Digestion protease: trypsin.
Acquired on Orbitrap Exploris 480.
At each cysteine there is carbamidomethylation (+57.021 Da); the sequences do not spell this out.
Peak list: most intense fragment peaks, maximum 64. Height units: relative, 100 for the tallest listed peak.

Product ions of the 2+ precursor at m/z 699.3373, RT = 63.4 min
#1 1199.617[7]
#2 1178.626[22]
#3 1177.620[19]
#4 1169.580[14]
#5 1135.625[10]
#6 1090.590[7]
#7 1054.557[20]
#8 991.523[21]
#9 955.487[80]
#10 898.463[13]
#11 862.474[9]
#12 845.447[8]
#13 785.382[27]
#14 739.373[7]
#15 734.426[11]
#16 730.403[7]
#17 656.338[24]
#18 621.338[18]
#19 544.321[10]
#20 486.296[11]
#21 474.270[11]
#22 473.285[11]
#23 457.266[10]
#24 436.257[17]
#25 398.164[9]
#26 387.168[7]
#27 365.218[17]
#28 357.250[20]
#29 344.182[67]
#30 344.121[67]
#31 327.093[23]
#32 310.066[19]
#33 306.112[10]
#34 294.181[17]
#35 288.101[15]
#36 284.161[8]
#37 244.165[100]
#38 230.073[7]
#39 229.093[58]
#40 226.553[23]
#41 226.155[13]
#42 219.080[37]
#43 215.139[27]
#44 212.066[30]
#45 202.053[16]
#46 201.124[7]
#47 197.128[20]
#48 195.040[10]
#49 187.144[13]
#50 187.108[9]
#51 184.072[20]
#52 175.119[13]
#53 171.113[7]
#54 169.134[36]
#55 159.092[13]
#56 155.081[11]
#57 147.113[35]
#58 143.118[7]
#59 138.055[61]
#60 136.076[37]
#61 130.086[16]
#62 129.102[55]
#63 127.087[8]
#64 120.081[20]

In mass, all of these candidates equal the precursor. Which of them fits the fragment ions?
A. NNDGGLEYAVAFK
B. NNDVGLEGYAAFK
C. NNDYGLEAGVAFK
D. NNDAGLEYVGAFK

NNDVGLEGYAAFK, labeled B.

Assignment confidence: 0.99
Explained peaks: y1 at 147.113, y2 at 294.181, y3 at 365.218, y4 at 436.257, y6 at 656.338, y7 at 785.382, y8 at 898.463, y9 at 955.487, y10 at 1054.557, y11 at 1169.580, b2 at 229.093, b3 at 344.121, y1-H2O at 129.102, y1-NH3 at 130.086, b2-NH3 at 212.066, b3-NH3 at 327.093, imm F at 120.081, imm Y at 136.076